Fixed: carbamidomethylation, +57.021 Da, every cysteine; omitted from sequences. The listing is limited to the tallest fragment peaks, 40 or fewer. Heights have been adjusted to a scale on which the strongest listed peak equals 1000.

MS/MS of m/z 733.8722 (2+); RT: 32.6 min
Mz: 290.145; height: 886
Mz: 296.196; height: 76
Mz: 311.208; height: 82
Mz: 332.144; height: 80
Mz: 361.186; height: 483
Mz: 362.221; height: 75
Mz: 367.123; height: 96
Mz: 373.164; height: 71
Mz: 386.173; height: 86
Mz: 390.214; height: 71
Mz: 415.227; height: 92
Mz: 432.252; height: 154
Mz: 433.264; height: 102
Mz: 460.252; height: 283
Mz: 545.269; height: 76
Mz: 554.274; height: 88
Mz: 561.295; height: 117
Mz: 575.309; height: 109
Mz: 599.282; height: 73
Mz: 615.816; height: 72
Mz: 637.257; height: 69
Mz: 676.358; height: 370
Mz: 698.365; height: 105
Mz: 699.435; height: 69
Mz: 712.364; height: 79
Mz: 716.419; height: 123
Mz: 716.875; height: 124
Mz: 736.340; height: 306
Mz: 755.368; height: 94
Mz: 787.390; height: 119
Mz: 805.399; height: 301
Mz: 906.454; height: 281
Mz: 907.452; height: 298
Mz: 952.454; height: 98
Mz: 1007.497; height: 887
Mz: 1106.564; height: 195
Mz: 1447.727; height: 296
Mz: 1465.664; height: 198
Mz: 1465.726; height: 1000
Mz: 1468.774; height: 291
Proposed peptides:
- AFAAVTTETVETAR 99%
Modified residues: none | Formula: C63H103N17O23 | Calculated monoisotopic mass: 1465.7413 Da | Intensity explained: 55% | Bond coverage: 8 of 13 | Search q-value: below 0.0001 | Precursor neutral mass: 1465.730 Da | Order not fixed by the main ion series: F2-A3, V10-R14
Annotation:
Mz: 290.145; height: 886; annotation: b3
Mz: 296.196; height: 76; annotation: none
Mz: 311.208; height: 82; annotation: none
Mz: 332.144; height: 80; annotation: internal-TTE
Mz: 361.186; height: 483; annotation: b4
Mz: 362.221; height: 75; annotation: none
Mz: 367.123; height: 96; annotation: none
Mz: 373.164; height: 71; annotation: none
Mz: 386.173; height: 86; annotation: none
Mz: 390.214; height: 71; annotation: none
Mz: 415.227; height: 92; annotation: none
Mz: 432.252; height: 154; annotation: none
Mz: 433.264; height: 102; annotation: none
Mz: 460.252; height: 283; annotation: b5
Mz: 545.269; height: 76; annotation: y10-NH3++
Mz: 554.274; height: 88; annotation: none
Mz: 561.295; height: 117; annotation: b6
Mz: 575.309; height: 109; annotation: y5
Mz: 599.282; height: 73; annotation: none
Mz: 615.816; height: 72; annotation: y12-H2O++
Mz: 637.257; height: 69; annotation: none
Mz: 676.358; height: 370; annotation: y6
Mz: 698.365; height: 105; annotation: y13++
Mz: 699.435; height: 69; annotation: none
Mz: 712.364; height: 79; annotation: none
Mz: 716.419; height: 123; annotation: none
Mz: 716.875; height: 124; annotation: none
Mz: 736.340; height: 306; annotation: none
Mz: 755.368; height: 94; annotation: none
Mz: 787.390; height: 119; annotation: y7-H2O
Mz: 805.399; height: 301; annotation: y7
Mz: 906.454; height: 281; annotation: y8
Mz: 907.452; height: 298; annotation: y8 M+1
Mz: 952.454; height: 98; annotation: none
Mz: 1007.497; height: 887; annotation: y9
Mz: 1106.564; height: 195; annotation: y10
Mz: 1447.727; height: 296; annotation: none
Mz: 1465.664; height: 198; annotation: none
Mz: 1465.726; height: 1000; annotation: none
Mz: 1468.774; height: 291; annotation: none

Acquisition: The protein sample was treated with trypsin for digestion.